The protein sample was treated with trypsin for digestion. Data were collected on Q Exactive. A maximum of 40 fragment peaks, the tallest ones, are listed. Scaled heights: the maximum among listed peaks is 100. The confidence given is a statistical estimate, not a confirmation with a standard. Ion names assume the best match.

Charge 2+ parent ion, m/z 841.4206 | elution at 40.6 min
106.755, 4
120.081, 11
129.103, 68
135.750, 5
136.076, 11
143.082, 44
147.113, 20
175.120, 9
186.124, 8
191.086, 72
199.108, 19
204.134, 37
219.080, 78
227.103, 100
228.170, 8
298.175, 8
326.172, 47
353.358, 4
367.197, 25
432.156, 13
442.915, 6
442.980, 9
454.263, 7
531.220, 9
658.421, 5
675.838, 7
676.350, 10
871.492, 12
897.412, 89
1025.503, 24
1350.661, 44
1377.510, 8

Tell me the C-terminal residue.
K, lysine.

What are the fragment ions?
129.10 [y1-H2O], 136.08 [imm. Y], 147.11 [y1], 186.12 [y2-H2O], 191.09 [a2], 199.11 [int. PE-CO], 204.13 [y2], 219.08 [b2], 227.10 [int. PE], 228.17 [int. VK], 326.17 [int. PEV], 367.20 [y3], 432.16 [int. PSSC[Carbamidomethyl]], 454.26 [int. PEVK], 531.22 [int. PSSC[Carbamidomethyl]V], 675.84 [y12 2+], 897.41 [y8], 1025.50 [y9], 1350.66 [y12]

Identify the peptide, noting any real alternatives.
SMLPEVKPSSC[Carbamidomethyl]VYGK (near certain)

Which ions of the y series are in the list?
y1, y2, y3, y8, y9 and y12.

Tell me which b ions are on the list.
b2.